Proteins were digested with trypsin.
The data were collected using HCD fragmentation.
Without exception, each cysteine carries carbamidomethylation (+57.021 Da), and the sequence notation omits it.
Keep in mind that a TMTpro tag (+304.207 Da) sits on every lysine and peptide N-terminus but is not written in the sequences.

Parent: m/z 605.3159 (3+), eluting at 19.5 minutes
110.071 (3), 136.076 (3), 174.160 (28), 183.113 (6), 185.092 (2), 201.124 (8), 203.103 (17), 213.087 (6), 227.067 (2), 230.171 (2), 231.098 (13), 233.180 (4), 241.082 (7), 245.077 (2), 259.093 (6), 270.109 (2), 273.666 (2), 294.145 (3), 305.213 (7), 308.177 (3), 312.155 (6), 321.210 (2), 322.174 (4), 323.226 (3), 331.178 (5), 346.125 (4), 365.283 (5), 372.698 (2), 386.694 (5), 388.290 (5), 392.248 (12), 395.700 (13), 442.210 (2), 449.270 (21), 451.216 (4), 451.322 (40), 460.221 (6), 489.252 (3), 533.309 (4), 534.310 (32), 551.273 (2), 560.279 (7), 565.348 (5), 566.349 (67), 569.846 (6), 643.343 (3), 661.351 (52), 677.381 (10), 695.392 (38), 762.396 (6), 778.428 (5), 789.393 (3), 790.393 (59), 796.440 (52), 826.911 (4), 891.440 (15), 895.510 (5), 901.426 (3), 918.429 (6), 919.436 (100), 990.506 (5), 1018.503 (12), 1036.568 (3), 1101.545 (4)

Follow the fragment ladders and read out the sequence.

Precursor neutral mass is 1812.926 Da (m/z 605.3159, charge state 3+).

y series, read from the C-terminus, starting from water plus a proton (19.018):
y1 451.322: +432.304 = K(+304.21)
y2 566.349: +115.027 = D
y3 695.392: +129.043 = E
y4 796.440: +101.048 = T
y5 895.510: +99.070 = V
Step from the final y ion to the whole peptide (MH+): 918.42 = residues left unassigned

b ladder, starting at 1.007 for a proton, read from the N-terminus:
b1 392.248: +391.241 = S with the terminal +304.21
b2 449.270: +57.022 = G
b4 661.351: +212.081 = maybe D + P; order not shown
b5 790.393: +129.042 = E
b6 919.436: +129.043 = E
b7 1018.503: +99.067 = V

Together the steps give SG[212.081 Da]EEVTEDK, with each open stretch written as its mass.

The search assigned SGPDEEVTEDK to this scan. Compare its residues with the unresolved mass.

212.081 = PD (calculated 212.080)
Its calculated mass is 1812.924 Da, and the precursor gives 1812.926.

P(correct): 0.99
Fragment ions: {"b6": 919.436, "y2": 566.349, "b5": 790.393, "y4": 796.440, "b4": 661.351, "y1": 451.322, "y3": 695.392, "b2": 449.270, "internal-TE-CO": 203.103, "a6": 891.440, "internal-TE": 231.098, "b1": 392.248, "b7": 1018.503, "y3-H2O": 677.381, "internal-VT": 201.124, "internal-EE-H2O": 241.082, "whole tag": 305.213, "internal-VT-H2O": 183.113, "internal-EE": 259.093, "internal-PD": 213.087, "a5": 762.396, "y5": 895.510, "y4-H2O": 778.428, "a7": 990.506, "b8-H2O": 1101.545, "internal-TED": 346.125, "b6-H2O": 901.426, "b4-H2O": 643.343, "internal-DE": 245.077, "internal-PD-CO": 185.092, "internal-DE-H2O": 227.067, "internal-GPD": 270.109}